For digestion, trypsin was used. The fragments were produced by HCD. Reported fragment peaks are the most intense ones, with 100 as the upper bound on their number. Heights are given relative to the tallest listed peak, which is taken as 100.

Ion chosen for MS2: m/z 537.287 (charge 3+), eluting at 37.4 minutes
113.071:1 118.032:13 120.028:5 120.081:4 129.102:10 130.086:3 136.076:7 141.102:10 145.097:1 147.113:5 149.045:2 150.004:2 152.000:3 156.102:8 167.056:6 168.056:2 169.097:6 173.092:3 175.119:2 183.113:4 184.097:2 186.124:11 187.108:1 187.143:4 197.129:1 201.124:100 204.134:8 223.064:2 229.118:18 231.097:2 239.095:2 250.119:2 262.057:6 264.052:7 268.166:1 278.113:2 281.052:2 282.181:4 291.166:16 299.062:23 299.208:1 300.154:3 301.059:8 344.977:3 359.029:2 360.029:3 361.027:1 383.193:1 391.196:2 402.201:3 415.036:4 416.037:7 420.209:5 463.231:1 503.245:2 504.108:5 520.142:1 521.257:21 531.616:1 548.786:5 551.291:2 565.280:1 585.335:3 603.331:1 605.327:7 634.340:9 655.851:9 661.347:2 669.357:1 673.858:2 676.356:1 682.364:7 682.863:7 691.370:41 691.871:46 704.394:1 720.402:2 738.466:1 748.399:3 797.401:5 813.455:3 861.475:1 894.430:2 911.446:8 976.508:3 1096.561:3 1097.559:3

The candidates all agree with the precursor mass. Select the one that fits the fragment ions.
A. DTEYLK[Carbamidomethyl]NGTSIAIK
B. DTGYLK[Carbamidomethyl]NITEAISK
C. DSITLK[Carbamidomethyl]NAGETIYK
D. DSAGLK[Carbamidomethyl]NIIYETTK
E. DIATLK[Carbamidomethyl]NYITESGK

E, DIATLK[Carbamidomethyl]NYITESGK. In terms of matched b and y ions, the counts are 1 for A, 1 for B, 2 for C, 2 for D and 16 for E.

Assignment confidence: 0.90
Fragment annotation: 201.124 -> a_2 | 691.871 -> y_12^2 M+1 | 691.370 -> y_12^2 | 521.257 -> y_5 | 229.118 -> b_2 | 291.166 -> y_3 | 186.124 -> y_2-H2O | 129.102 -> y_1-H2O | 634.340 -> y_6 | 655.851 -> y_11^2 | 911.446 -> y_8 | 204.134 -> y_2 | 682.863 -> y_12-NH3^2 | 136.076 -> imm. Y | 605.327 -> y_10^2 | 147.113 -> y_1 | 797.401 -> y_7 | 548.786 -> y_9^2 | 420.209 -> y_4 | 130.086 -> y_1-NH3 | 1097.559 -> y_9 M+1 | 300.154 -> b_3 | 173.092 -> int AT | 402.201 -> y_4-H2O | 1096.561 -> y_9 | 976.508 -> b_8 | 278.113 -> int NY | 231.097 -> int TE | 391.196 -> int NYI | 503.245 -> y_5-H2O | 250.119 -> int NY-CO | 299.208 -> int LK[Carbamidomethyl] | 145.097 -> int AT-CO | 383.193 -> b_4-H2O | 463.231 -> int K[Carbamidomethyl]NY | 531.616 -> p-NH3^3 | 187.108 -> y_2-NH3